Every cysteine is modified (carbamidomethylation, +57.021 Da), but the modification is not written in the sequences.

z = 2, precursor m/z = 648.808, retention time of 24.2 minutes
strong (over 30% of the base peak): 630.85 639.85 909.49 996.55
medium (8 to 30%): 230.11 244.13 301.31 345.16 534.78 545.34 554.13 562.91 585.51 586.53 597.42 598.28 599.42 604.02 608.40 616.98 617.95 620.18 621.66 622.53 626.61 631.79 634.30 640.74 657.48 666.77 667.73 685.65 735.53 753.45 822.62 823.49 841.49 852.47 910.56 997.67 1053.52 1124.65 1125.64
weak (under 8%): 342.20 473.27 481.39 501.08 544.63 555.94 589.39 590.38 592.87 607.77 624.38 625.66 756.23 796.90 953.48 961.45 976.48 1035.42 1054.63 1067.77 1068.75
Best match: TAGASSSDFQTPK
Conf.: 0.99
Also possible: none found
Monoisotopic mass: 1295.5994 Da
Explained intensity: 41%
Cleavages seen: 9 of 12
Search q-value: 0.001
Precursor neutral mass: 1295.601 Da
Cleavage: one end was not made by the enzyme
Order not fixed by the main ion series: T1-A2, D8-F9, P12-K13
Annotation:
m/z 230.11: b3
m/z 244.13: y2
m/z 301.31: b4
m/z 345.16: y3
m/z 473.27: y4
m/z 562.91: y11(2+)
m/z 589.39: y12-18(2+)
m/z 639.85: parent-18(2+)
m/z 735.53: y6
m/z 822.62: y7
m/z 909.49: y8
m/z 910.56: y8 iso1
m/z 996.55: y9
m/z 997.67: y9 iso1
m/z 1035.42: b11-18
m/z 1053.52: b11
m/z 1054.63: b11 iso1
m/z 1067.77: y10
m/z 1124.65: y11
m/z 1125.64: y11 iso1

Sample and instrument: Sample origin: Acanthamoeba castellanii. EVs isolated from cell-free PYG culture medium by centrifugation and exosome isolation reagent; 10 µg protein reduced, alkylated, trypsin digested in solution, desalted; nanoLC-LTQ-Orbitrap, CID, label-free. Proteolytic enzyme: trypsin. Fragmentation was carried out by CID, with LTQ Orbitrap as the instrument. MS2 resolution: low (0.5 m/z tolerance).